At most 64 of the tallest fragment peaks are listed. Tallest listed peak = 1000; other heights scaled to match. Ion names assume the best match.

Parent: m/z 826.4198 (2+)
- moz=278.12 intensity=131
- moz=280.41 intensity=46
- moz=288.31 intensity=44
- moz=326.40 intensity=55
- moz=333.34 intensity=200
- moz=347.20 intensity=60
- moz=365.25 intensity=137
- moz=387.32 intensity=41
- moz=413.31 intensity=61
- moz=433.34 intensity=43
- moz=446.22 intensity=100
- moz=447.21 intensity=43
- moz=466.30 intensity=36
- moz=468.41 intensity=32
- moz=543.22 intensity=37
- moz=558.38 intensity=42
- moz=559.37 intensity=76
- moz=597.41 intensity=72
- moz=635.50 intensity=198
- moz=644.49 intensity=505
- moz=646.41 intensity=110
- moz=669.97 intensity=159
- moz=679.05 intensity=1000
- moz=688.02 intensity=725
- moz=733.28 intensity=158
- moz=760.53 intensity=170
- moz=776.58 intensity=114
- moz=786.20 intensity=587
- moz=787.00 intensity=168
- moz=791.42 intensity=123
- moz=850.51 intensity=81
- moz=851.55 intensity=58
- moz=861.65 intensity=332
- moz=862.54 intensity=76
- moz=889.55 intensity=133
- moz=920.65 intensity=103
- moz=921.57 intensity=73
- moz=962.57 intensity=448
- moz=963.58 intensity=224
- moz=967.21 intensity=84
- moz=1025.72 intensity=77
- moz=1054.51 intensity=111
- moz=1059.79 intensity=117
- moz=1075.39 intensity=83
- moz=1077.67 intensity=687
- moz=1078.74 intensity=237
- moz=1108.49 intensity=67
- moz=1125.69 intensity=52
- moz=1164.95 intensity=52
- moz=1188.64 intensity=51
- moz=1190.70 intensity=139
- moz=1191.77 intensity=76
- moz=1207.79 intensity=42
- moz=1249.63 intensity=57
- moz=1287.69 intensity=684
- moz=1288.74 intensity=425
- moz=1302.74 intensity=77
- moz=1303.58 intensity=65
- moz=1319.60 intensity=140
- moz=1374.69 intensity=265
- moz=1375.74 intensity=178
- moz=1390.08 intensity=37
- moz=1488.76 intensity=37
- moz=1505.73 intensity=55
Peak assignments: 333.34 [y2 +WK] | 446.22 [y3 +I] | 559.37 [y4 +L] | 646.41 [y5 +S] | 760.53 [y6 +N] | 861.65 [y7 +T] | 962.57 [y8 +T] | 1077.67 [y9 +D] | 1190.70 [y10 +L] | 1287.69 [y11 +P] | 644.49 [y11^2] | 1374.69 [y12 +S] | 688.02 [y12^2] | 278.12 [b2 +YN] | 365.25 [b3 +S] | 791.42 [b7] | 1319.60 [b12] | 1505.73 [b13 +W] | 635.50 [y11-H2O^2] | 679.05 [y12-H2O^2] | 347.20 [b3-H2O] | 558.38 [b5-NH3] | 1075.39 [b10-H2O] | 1188.64 [b11-H2O] | 1302.74 [b12-NH3] | 862.54 [y7 13C] | 963.58 [y8 13C] | 1078.74 [y9 13C] | 1191.77 [y10 13C] | 1288.74 [y11 13C] | 1303.58 [b12-NH3 13C] | 1375.74 [y12 13C]
Proposed peptide: YNSPLDTTNSLIWK
Chance of being right: 0.99
Other candidates: none close
Mods: none
Molecular formula: C75H114N18O24
Calculated monoisotopic mass: 1650.8253 Da
Bond coverage: 12 of 13
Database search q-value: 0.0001
Order taken from the database: Y1-N2

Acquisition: Source species: Mus musculus. For digestion, trypsin was used. The measurements were made on LTQ Orbitrap Velos. Fragment m/z values are accurate only to about 0.5.